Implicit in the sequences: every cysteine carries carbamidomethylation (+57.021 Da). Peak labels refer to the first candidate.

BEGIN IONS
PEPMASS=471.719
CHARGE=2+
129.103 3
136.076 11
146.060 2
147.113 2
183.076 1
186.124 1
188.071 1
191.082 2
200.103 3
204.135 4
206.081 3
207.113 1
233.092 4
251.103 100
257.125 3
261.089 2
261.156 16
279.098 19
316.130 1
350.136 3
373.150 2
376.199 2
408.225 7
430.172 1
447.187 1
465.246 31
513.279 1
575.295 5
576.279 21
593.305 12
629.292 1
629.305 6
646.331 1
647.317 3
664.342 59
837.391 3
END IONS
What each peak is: 251.103: a2, 664.342: y7, 465.246: y5, 576.279: y6-NH3, 279.098: b2, 261.156: y3, 593.305: y6, 136.076: imm Y, 408.225: y4, 204.135: y2, 129.103: y1-H2O, 257.125: internal AQG, 200.103: internal AQ, 647.317: y7-NH3, 350.136: b3, 147.113: y1, 261.089: b2-H2O, 186.124: y2-H2O
Best hit: DYAQGFGGK
Confidence: 99%
Formula: C42H59N11O14
Explained intensity: 88%
Bonds covered: 7 of 8
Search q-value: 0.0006
Order taken from the database: D1-Y2

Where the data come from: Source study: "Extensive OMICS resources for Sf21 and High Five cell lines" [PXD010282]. The study's record names Spodoptera frugiperda and Trichoplusia ni. Sample conditions: strain: High Five; material: cells; extract: tryptic peptides, high pH reversed-phase prefractionated; method: MaxQuant Andromeda peak list, HCD FTMS. The digest was prepared with trypsin. Fragment m/z values are singly charged equivalents where a charge could be assigned, and as recorded otherwise.